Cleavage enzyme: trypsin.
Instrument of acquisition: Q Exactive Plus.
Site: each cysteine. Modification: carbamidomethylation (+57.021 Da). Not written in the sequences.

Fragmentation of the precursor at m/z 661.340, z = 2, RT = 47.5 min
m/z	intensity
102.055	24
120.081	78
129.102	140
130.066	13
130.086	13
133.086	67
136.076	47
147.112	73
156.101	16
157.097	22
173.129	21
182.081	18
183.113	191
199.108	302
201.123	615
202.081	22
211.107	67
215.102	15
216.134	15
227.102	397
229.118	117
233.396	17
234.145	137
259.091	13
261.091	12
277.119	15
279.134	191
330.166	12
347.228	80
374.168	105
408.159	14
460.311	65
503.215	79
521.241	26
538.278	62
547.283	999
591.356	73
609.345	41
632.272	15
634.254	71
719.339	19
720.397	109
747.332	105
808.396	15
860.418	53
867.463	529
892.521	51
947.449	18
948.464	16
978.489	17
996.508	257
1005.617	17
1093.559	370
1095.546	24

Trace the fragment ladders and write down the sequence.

The precursor ion at m/z 661.340 carries charge 2+, so its neutral mass is 1320.665 Da.

y ladder as read from the C-terminus, with water plus a proton (19.018) as the base:
y1 147.112: +128.094 = K
y2 234.145: +87.033 = S
y3 347.228: +113.083 = L/I
y4 460.311: +113.083 = L/I
y5 591.356: +131.045 = M
y6 720.397: +129.041 = E
y7 867.463: +147.066 = F
y8 996.508: +129.045 = E
y9 1093.559: +97.051 = P
Intact peptide (MH+) less the final y ion: 228.11 = a gap that may be D + L/I, or E + V (this step gives no order)

The steps fix <gap 228.11>PEFEMLLSK, where a mass stands for residues that they leave open. I and L are not distinguished.

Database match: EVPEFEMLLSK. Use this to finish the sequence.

- EV: calculated 228.111, observed 228.11
Total: 1320.664 Da calculated, 1320.665 Da from the precursor.

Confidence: confident, 99%
Annotation: a1+ (102.055), imm. F (120.081), y1-H2O+ (129.102), y1-NH3+ (130.086), y1+ (147.112), PE-CO internal (199.108), a2+ (201.123), b2-H2O+ (211.107), y2-H2O+ (216.134), PE internal (227.102), b2+ (229.118), y2+ (234.145), EM internal (261.091), EF internal (277.119), y3+ (347.228), PEF internal (374.168), FEM internal (408.159), y4+ (460.311), PEFE internal (503.215), FEML internal (521.241), y9-H2O++ (538.278), y9++ (547.283), y5+ (591.356), PEFEM internal (634.254), y6+ (720.397), y7+ (867.463), y8-H2O+ (978.489), y8+ (996.508), y9+ (1093.559)